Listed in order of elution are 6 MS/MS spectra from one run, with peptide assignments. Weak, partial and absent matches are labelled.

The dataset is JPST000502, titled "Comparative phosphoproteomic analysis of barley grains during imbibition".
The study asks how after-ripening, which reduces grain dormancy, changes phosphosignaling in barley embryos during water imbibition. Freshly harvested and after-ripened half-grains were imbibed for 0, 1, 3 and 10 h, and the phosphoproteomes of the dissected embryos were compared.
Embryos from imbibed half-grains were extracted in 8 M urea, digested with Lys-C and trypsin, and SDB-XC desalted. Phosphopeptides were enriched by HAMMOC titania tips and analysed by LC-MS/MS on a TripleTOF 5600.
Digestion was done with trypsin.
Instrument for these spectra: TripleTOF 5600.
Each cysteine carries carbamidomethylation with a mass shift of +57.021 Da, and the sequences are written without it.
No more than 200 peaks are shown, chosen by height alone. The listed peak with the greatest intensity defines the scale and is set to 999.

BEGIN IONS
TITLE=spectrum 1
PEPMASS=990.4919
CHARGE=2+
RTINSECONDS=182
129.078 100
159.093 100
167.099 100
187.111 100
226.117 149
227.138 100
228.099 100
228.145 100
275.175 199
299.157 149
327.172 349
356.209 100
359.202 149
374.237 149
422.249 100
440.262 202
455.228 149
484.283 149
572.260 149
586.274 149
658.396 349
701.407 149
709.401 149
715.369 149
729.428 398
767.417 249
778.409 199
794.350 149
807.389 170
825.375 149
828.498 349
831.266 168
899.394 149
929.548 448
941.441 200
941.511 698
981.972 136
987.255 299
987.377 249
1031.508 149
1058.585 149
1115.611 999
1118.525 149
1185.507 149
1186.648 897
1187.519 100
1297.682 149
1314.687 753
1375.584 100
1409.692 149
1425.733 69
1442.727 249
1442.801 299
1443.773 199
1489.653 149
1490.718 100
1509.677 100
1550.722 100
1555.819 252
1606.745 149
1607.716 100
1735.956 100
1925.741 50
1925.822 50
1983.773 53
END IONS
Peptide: TGS[+79.9663]VLQQAGETVANAVVGAK
Probability: 0.75
Not ruled out: T[+79.9663]GSVLQQAGETVANAVVGAK, 0.25
Too few site-determining ions to place the modification firmly.
Measured neutral mass: 1978.969 Da
Ion assignments (first sequence): 228.099 is b3-H3PO4, 275.175 is y3, 327.172 is b4-H3PO4, 374.237 is y4, 658.396 is y7, 729.428 is y8, 767.417 is b8-H3PO4, 794.350 is b7, 828.498 is y9, 929.548 is y10, 941.511 is p-H3PO4^2, 981.972 is p-NH3^2, 1058.585 is y11, 1115.611 is y12, 1186.648 is y13, 1297.682 is y14-NH3, 1314.687 is y14, 1409.692 is b15-H3PO4, 1425.733 is y15-NH3, 1489.653 is b15-H2O, 1555.819 is y16, 1606.745 is b16

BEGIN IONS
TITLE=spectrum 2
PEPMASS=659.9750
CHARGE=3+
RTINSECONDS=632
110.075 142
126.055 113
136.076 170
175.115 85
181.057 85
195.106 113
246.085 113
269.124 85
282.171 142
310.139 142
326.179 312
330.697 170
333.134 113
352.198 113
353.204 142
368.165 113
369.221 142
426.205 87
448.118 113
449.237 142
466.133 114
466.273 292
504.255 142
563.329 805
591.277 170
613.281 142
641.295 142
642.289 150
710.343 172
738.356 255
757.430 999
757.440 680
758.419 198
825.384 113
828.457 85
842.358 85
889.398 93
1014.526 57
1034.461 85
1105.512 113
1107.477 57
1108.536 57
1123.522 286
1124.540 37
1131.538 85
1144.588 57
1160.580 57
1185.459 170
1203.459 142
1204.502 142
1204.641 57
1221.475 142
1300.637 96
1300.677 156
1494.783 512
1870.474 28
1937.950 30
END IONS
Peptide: S[+79.9663]QTSPPPPDYAPPPPPPR
Probability: 0.60
Not ruled out: SQTS[+79.9663]PPPPDYAPPPPPPR, 0.30
Too few site-determining ions to place the modification firmly.
Measured neutral mass: 1976.903 Da
Ion assignments (first sequence): 136.076 is immonium Y, 282.171 is y5^2, 310.139 is int(PPD), 330.697 is y6^2, 352.198 is y3-NH3, 369.221 is y3, 466.133 is b4-H2O, 466.273 is y4, 563.329 is y5, 641.295 is int(PPPDYA), 757.440 is y7, 828.457 is y8, 889.398 is b9-H3PO4, 1123.522 is b11-H3PO4, 1203.459 is b11-H2O, 1221.475 is b11, 1300.677 is y12, 1494.783 is y14

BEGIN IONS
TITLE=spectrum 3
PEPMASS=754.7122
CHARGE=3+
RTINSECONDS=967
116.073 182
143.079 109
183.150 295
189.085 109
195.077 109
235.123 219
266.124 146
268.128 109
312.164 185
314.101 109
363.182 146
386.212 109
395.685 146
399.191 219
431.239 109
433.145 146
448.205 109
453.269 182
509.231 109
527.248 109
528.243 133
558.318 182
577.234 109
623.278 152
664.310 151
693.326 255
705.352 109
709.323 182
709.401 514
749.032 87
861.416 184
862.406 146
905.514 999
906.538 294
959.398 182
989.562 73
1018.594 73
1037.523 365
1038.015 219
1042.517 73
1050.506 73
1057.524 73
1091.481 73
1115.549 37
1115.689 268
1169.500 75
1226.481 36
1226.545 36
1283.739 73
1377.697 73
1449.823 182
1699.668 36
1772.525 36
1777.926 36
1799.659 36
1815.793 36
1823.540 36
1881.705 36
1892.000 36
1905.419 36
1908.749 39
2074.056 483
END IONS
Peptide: STPVDSQPS[+79.9663]PAPLPVPHQTVK
Probability: 0.80
Not ruled out: STPVDS[+79.9663]QPSPAPLPVPHQTVK, 0.05
Too few site-determining ions to place the modification firmly.
Measured neutral mass: 2261.115 Da
Ion assignments (first sequence): 189.085 is b2, 268.128 is b3-H2O, 431.239 is int(PVPH), 433.145 is int(PS[+79.9663]PA), 453.269 is y8^2, 527.248 is int(PVDSQ), 709.401 is y6, 749.032 is p-NH3^3, 905.514 is y8, 1018.594 is y9, 1037.523 is y19^2, 1283.739 is y12, 1449.823 is y14-H3PO4, 2074.056 is y19

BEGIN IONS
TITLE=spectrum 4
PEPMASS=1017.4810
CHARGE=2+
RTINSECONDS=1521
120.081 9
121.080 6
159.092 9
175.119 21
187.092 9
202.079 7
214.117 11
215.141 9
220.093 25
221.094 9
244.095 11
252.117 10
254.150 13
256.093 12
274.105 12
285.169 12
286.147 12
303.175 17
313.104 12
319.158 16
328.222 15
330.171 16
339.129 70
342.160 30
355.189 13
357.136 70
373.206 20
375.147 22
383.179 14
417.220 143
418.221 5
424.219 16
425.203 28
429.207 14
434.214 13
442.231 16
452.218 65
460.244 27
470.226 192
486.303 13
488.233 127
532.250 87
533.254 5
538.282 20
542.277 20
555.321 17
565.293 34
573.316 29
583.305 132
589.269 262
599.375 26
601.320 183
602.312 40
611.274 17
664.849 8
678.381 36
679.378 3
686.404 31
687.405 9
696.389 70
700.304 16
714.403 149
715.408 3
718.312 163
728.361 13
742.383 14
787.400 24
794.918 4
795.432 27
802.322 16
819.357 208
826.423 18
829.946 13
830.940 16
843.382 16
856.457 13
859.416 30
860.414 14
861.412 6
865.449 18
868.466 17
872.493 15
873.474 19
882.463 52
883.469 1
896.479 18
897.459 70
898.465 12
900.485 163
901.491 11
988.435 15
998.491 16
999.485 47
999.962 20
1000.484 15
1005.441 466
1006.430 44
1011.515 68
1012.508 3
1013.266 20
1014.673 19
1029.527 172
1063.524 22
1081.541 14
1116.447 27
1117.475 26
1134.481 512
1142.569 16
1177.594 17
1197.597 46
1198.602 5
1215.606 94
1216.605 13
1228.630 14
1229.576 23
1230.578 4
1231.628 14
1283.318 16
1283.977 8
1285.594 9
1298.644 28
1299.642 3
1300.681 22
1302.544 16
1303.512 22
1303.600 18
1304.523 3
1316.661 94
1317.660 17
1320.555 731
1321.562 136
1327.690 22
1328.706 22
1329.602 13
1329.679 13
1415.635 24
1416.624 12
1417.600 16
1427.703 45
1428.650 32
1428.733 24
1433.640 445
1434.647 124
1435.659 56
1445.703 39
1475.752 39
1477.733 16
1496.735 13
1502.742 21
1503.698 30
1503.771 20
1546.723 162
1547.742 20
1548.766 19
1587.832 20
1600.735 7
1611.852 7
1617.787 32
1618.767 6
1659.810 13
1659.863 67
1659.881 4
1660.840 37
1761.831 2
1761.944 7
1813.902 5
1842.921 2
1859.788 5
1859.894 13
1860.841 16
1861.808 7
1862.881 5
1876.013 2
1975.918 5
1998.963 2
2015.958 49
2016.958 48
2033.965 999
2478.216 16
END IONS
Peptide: DGTTLILWEWTEGDNQR
Probability: 0.99
Modifications: none
Calculated monoisotopic mass: 2032.9490 Da
Bond coverage: 14 of 16
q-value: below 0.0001
Measured neutral mass: 2032.947 Da
Residues whose order the peaks leave open: D1-T3
Ion assignments: 159.092 is immonium W, 175.119 is y1, 256.093 is b3-H2O, 274.105 is b3, 285.169 is y2-H2O, 286.147 is y2-NH3, 303.175 is y2, 328.222 is int(TLI), 357.136 is b4-H2O, 373.206 is int(GTTL), 375.147 is b4, 417.220 is y3, 418.221 is y3+i, 460.244 is a5, 470.226 is b5-H2O, 488.233 is b5, 532.250 is y4, 533.254 is y4+i, 583.305 is b6-H2O, 589.269 is y5, 601.320 is b6, 686.404 is a7, 687.405 is a7+i, 696.389 is b7-H2O, 700.304 is y6-H2O, 714.403 is b7, 715.408 is b7+i, 718.312 is y6, 802.322 is y7-NH3, 819.357 is y7, 872.493 is a8, 882.463 is b8-H2O, 883.469 is b8-H2O+i, 900.485 is b8, 901.491 is b8+i, 1005.441 is y8, 1011.515 is b9-H2O, 1029.527 is b9, 1134.481 is y9, 1197.597 is b10-H2O, 1198.602 is b10-H2O+i, 1215.606 is b10, 1216.605 is b10+i, 1298.644 is b11-H2O, 1299.642 is b11-H2O+i, 1302.544 is y10-H2O, 1303.512 is y10-NH3, 1304.523 is y10-NH3+i, 1316.661 is b11, 1317.660 is b11+i, 1320.555 is y10, 1321.562 is y10+i, 1415.635 is y11-H2O, 1427.703 is b12-H2O, 1433.640 is y11, 1434.647 is y11+i, 1435.659 is y11+2i, 1445.703 is b12, 1546.723 is y12, 1659.810 is y13, 2033.965 is p

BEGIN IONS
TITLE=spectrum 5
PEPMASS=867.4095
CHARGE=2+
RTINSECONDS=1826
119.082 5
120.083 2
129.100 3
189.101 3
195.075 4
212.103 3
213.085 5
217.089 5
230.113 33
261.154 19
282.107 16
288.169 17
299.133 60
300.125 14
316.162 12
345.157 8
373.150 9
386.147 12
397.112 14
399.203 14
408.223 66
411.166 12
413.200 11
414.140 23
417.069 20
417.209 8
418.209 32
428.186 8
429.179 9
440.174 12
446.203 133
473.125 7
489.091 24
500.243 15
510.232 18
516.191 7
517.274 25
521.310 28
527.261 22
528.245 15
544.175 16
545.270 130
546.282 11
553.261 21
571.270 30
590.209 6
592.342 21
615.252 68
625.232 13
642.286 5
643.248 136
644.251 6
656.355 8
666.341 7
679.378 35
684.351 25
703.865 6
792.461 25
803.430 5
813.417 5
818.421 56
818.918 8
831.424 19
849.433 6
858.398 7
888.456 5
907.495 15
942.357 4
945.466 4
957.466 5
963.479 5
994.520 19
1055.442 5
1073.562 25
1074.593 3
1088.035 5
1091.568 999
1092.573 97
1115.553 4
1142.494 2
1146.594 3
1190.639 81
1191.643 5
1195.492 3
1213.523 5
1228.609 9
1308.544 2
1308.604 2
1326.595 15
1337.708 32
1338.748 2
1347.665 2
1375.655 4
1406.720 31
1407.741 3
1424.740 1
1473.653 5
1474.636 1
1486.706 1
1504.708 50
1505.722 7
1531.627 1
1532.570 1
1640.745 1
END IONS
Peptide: TQS[+79.9663]FVPSDLSAIFGGK
Probability: 0.99
Modifications: phosphorylation on S3
Calculated monoisotopic mass: 1732.8073 Da
Bond coverage: 12 of 15
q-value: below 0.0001
Measured neutral mass: 1732.804 Da
Residues whose order the peaks leave open: T1-Q2, G14-K16
Ion assignments: 120.083 is immonium F, 212.103 is b2-H2O, 213.085 is b2-NH3, 230.113 is b2, 261.154 is y3, 299.133 is b3-H3PO4, 397.112 is b3, 408.223 is y4, 413.200 is int(PSDL), 414.140 is int(S[+79.9663]FV), 446.203 is b4-H3PO4, 521.310 is y5, 544.175 is b4, 545.270 is b5-H3PO4, 546.282 is y11^2, 571.270 is int(PSDLSA), 592.342 is y6, 615.252 is a5, 625.232 is b5-H2O, 643.248 is b5, 644.251 is b5+i, 679.378 is y7, 703.865 is y14-H3PO4^2, 792.461 is y8, 818.421 is p-H3PO4^2, 818.918 is p-H3PO4^2+i, 858.398 is p-H2O^2, 907.495 is y9, 942.357 is b8, 957.466 is b9-H3PO4, 994.520 is y10, 1055.442 is b9, 1073.562 is y11-H2O, 1091.568 is y11, 1092.573 is y11+i, 1190.639 is y12, 1191.643 is y12+i, 1195.492 is b11-H2O, 1213.523 is b11, 1228.609 is b12-H3PO4, 1326.595 is b12, 1337.708 is y13, 1406.720 is y14-H3PO4, 1473.653 is b13, 1486.706 is y14-H2O, 1504.708 is y14, 1505.722 is y14+i

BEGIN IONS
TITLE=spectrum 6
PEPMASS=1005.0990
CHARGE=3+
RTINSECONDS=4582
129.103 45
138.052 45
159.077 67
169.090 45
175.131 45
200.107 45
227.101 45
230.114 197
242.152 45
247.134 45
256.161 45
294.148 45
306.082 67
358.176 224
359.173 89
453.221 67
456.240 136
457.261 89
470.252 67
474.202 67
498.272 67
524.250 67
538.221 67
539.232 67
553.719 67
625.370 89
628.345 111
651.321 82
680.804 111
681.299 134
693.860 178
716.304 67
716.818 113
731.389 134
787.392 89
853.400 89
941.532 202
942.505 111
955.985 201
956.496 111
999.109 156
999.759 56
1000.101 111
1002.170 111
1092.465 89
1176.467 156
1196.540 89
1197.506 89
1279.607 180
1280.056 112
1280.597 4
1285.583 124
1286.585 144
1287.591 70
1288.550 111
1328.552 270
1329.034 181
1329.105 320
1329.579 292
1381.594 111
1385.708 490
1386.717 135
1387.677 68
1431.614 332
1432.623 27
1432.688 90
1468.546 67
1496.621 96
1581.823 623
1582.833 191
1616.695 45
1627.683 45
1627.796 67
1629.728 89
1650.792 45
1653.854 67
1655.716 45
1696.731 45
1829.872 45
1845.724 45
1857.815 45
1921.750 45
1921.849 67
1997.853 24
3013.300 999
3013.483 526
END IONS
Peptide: SAAQPS[+79.9663]PSASKPQSIDDSYM[+15.9949]AFLEDM[+15.9949]K
Probability: 0.85
Modifications: phosphorylation on S6, oxidation on M20 and oxidation on M26
Calculated monoisotopic mass: 3012.2770 Da
Bond coverage: 12 of 26
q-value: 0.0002
Measured neutral mass: 3012.275 Da
Residues whose order the peaks leave open: S1-A2, P7-K11, P12-Q13, S14-I15, D17-Y19, M20-L23, E24-D25, M26-K27
Ion assignments: 129.103 is y1-H2O, 159.077 is b2, 230.114 is b3, 294.148 is y2, 358.176 is b4, 524.250 is b6-H3PO4, 538.221 is y4, 999.109 is p-H2O^3, 1092.465 is b11, 1196.540 is y21^2, 1280.056 is y22^2, 1328.552 is y23^2, 1381.594 is y11, 1496.621 is y12, 1696.731 is y14, 1921.849 is y16, 1997.853 is b19, 3013.300 is p